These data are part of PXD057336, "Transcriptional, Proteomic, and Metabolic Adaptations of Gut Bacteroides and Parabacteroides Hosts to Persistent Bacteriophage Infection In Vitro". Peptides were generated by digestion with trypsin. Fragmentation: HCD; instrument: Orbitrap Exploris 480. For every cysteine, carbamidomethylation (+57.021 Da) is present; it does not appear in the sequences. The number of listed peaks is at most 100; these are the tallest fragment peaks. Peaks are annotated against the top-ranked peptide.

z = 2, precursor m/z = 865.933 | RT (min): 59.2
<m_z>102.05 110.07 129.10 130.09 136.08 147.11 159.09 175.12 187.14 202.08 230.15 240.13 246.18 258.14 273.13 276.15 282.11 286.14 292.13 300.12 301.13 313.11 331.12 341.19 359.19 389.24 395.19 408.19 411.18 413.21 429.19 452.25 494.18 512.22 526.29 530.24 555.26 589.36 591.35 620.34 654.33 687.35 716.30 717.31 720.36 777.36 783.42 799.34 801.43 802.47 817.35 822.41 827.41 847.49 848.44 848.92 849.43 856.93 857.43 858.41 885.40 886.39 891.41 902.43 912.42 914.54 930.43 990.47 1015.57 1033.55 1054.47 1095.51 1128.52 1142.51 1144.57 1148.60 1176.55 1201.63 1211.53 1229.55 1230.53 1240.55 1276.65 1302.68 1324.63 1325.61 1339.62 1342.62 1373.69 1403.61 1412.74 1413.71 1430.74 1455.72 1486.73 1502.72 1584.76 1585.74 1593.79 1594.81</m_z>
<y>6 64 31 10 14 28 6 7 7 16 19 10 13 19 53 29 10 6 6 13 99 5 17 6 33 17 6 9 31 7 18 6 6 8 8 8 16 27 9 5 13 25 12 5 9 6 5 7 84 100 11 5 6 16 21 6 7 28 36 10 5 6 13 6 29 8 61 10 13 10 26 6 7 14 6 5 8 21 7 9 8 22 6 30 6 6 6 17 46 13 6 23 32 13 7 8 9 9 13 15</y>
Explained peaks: 147.11 = y1, 276.15 = y2, 389.24 = y3, 589.36 = y5, 801.43 = y7, 1015.57 = y9, 1201.63 = y11, 1302.68 = y12, 1430.74 = y13, 1593.79 = y14, 301.13 = b2, 429.19 = b3, 530.24 = b4, 716.30 = b6, 817.35 = b7, 930.43 = b8, 1142.51 = b10, 1229.55 = b11, 1342.62 = b12, 1455.72 = b13, 1584.76 = b14, 129.10 = y1-H2O, 130.09 = y1-NH3, 258.14 = y2-H2O, 687.35 = y6-NH3, 783.42 = y7-H2O, 1412.74 = y13-H2O, 1413.71 = y13-NH3, 411.18 = b3-H2O, 512.22 = b4-H2O, 799.34 = b7-H2O, 912.42 = b8-H2O, 1211.53 = b11-H2O, 1324.63 = b12-H2O, 1325.61 = b12-NH3, 273.13 = a2, 856.93 = precursor-H2O++, 282.11 = PDS-H2O internal, 300.12 = PDS internal, 413.21 = IPDS internal, 526.29 = PDSLI internal, 102.05 = immonium E, 110.07 = immonium H, 136.08 = immonium Y, 857.43 = precursor-H2O++ iso1
Plausible peptides:
  HYQTGETIPDSLIEK [99%]
Modified residues: none
Elemental formula: C76H119N19O27
Theoretical neutral mass: 1729.8523 Da
Explained intensity: 60%
Order not shown by the fragments: G5-E6, P9-D10